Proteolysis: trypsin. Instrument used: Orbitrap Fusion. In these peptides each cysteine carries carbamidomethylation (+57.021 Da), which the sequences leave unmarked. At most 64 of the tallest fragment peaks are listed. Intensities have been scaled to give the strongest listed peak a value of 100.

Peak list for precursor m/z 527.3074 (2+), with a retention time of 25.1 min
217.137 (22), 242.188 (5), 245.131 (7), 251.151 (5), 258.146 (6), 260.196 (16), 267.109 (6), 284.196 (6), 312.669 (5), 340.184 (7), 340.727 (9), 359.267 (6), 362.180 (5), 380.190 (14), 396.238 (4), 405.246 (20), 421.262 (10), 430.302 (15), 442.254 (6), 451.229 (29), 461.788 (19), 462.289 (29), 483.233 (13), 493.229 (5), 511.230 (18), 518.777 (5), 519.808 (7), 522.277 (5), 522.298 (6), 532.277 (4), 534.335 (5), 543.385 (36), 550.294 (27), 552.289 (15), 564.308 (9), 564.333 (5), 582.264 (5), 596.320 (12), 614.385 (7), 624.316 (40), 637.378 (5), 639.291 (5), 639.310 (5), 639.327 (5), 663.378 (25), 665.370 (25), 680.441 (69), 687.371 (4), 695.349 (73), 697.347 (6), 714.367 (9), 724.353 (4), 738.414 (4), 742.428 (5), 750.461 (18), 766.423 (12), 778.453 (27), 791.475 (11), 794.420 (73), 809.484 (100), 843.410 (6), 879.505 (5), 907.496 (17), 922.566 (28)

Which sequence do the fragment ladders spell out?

The precursor sits at m/z 527.3074 with charge 2+, so the neutral mass is 1052.600 Da.

We read the y series from the C-terminus, starting from water plus a proton (19.018):
y2 260.196: +241.178 = a gap (could be K + L/I, in either order)
y3 359.267: +99.071 = V
y4 430.302: +71.035 = A
y5 543.385: +113.083 = L/I
y6 680.441: +137.056 = H
y7 809.484: +129.043 = E
y8 922.566: +113.082 = L/I
Beyond the last y ion, up to the whole peptide (MH+): 131.04 = M

For the b series, read from the N-terminus and start from a proton (1.007):
b2 245.131: +244.124 = a gap (could be F + P, or L/I + M, in either order)
b4 511.230: +266.099 = a gap (could be E + H, in either order)
b5 624.316: +113.086 = L/I
b6 695.349: +71.033 = A
b7 794.420: +99.071 = V
b8 907.496: +113.076 = L/I
Gap between the last b ion and the whole peptide (MH+, less water): 128.10 = K

The peptide comes out as MIEHLAVLK, calculated mass 1052.605 Da. Telling L from I takes more than these masses.

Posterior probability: 0.99
Marked peaks: y7 809.48, b7 794.42, b6 695.35, y6 680.44, b5 624.32, y5 543.39, internal-EHLA 451.23, y8 922.57, a2 217.14, y7^2 405.25, y8^2 461.79, b4 511.23, b8 907.50, y2 260.20, y4 430.30, internal-IEH 380.19, a4 483.23, a7 766.42, a5 596.32, y7-18 791.48, y6^2 340.73, b2 245.13, y3 359.27, internal-LAV 284.20, internal-EH 267.11, internal-IEH-18 362.18, a8 879.51, internal-HL 251.15, y7-18^2 396.24